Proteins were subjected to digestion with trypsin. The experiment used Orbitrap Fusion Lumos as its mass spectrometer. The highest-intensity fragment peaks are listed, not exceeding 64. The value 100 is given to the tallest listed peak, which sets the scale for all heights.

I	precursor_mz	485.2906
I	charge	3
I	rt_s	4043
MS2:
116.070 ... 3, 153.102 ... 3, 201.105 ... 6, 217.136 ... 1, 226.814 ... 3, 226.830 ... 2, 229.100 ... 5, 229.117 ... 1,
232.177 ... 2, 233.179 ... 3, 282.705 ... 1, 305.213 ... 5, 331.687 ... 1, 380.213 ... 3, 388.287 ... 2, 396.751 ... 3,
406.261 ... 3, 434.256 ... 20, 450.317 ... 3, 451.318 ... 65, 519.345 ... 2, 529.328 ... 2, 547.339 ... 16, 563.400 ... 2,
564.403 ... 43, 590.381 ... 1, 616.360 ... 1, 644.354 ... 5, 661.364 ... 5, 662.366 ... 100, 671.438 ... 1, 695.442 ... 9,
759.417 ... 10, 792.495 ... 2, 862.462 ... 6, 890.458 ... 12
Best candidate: [TMTpro]-ELDPMIK[TMTpro]
Est. probability: 50%
Other contenders: [TMTpro]-ELDPMLK[TMTpro] (50%)
The sequence fits with Ile and with Leu.
Measured neutral mass: 1452.850 Da
Annotated peaks, assuming the first: 201.105 int. PM-CO, 229.100 int. PM, 229.117 int. LD, 282.705 y2++, 305.213 whole tag, 396.751 y4++, 406.261 a1, 434.256 b1, 451.318 y1, 519.345 a2, 529.328 b2-H2O, 547.339 b2, 564.403 y2, 644.354 b3-H2O, 662.366 b3, 695.442 y3, 759.417 b4, 792.495 y4, 862.462 a5, 890.458 b5